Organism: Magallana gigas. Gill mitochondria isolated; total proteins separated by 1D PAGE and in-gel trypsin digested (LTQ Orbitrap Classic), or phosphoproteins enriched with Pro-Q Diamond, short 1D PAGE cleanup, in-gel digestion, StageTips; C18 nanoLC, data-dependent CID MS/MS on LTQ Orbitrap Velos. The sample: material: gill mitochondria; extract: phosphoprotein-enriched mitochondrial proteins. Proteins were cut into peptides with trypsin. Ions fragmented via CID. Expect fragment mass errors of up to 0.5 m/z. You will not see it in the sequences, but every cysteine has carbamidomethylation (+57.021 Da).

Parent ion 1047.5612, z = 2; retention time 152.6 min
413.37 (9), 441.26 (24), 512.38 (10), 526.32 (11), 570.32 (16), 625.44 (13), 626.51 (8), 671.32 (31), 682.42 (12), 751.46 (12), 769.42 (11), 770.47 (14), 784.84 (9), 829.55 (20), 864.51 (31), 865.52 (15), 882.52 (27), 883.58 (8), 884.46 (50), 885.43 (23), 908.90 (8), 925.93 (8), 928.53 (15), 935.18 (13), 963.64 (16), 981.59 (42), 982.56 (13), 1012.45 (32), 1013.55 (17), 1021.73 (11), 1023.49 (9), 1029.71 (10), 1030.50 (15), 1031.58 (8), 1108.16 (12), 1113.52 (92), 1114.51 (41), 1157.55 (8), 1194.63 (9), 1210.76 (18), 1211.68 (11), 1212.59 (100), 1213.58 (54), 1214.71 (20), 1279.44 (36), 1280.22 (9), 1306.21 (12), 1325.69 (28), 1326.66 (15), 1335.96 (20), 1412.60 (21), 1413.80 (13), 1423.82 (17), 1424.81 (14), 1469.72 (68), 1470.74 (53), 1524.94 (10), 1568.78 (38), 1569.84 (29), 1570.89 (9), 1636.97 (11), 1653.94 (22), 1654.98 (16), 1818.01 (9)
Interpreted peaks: 441.26 [y3]; 570.32 [y4]; 671.32 [y5]; 770.47 [y6]; 884.46 [y7]; 1012.45 [y8]; 1113.52 [y9]; 1212.59 [y10]; 1325.69 [y11]; 1412.60 [y12]; 1469.72 [y13]; 1568.78 [y14]; 784.84 [y14(2+)]; 413.37 [b4]; 526.32 [b5]; 625.44 [b6]; 682.42 [b7]; 769.42 [b8]; 882.52 [b9]; 981.59 [b10]; 1210.76 [b12]; 1423.82 [b14]; 1524.94 [b15]; 1653.94 [b16]; 1194.63 [y10-H2O]; 751.46 [b8-H2O]; 864.51 [b9-H2O]; 963.64 [b10-H2O]; 1636.97 [b16-NH3]; 865.52 [b9-H2O+i]; 883.58 [b9+i]; 885.43 [y7+i]; 982.56 [b10+i]; 1013.55 [y8+i]; 1114.51 [y9+i]; 1211.68 [b12+i]; 1213.58 [y10+i]; 1326.66 [y11+i]; 1424.81 [b14+i]; 1470.74 [y13+i]; 1569.84 [y14+i]; 1654.98 [b16+i]
Top hit: ILEGIVGSIVTQNVTEYMK 0.99
Intensity explained: 80% | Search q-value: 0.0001 | Stretches of unproven order: I1-G4, Y17-K19